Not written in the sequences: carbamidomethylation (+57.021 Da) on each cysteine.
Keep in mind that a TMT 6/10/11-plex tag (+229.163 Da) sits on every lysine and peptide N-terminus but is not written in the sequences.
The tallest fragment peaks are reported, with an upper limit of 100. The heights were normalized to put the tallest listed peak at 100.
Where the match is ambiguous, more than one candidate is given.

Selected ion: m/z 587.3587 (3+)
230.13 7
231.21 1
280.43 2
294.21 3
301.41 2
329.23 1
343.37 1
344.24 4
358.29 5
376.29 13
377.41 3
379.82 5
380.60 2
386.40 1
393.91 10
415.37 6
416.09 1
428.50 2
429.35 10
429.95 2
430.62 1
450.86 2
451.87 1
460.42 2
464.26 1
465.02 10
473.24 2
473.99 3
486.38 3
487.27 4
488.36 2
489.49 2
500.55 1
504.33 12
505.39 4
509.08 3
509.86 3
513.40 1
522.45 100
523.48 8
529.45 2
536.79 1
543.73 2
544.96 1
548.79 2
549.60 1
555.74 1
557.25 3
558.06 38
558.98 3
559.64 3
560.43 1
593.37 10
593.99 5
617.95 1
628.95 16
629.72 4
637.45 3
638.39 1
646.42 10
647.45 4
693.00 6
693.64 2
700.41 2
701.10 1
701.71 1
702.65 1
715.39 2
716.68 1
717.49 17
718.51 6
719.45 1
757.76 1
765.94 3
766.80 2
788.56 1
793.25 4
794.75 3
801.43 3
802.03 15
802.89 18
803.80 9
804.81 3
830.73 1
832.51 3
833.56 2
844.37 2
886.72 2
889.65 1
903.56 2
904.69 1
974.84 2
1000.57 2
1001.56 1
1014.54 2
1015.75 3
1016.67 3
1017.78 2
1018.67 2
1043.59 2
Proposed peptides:
1) KQAAADAAAQK (prob. 0.99)
Molecular formula: C68[13C]12H137N18[15N]3O22; Monoisotopic mass: 1759.0561 Da; Backbone bonds with an ion: 8 of 10; Precursor neutral mass: 1759.054 Da; Peptide ends: one end was not made by the enzyme; Order not fixed by the main ion series: K1-A3
Fragment annotation:
- 376.29: y1
- 377.41: y1 13C
- 393.91: b3++
- 429.35: b4++
- 465.02: b5++
- 504.33: y2
- 505.39: y2 13C
- 522.45: b6++
- 558.06: b7++
- 593.37: b8++
- 628.95: b9++
- 646.42: y4
- 647.45: y4 13C
- 693.00: b10++
- 717.49: y5
- 718.51: y5 13C
- 832.51: y6
- 833.56: y6 13C

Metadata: Material from Pelagomonas calceolata was analysed. Sample conditions: strain: CCMP1756; material: cells; medium: Aquil synthetic seawater; mixed conditions: iron replete, deplete and resupply at high and low light, day and night, plus pooled reference; fraction: 3. Proteins were cut into peptides with trypsin. Mass spectrometer: LTQ Orbitrap Velos. Fragmentation method: CID. Fragment m/z values are accurate only to about 0.5.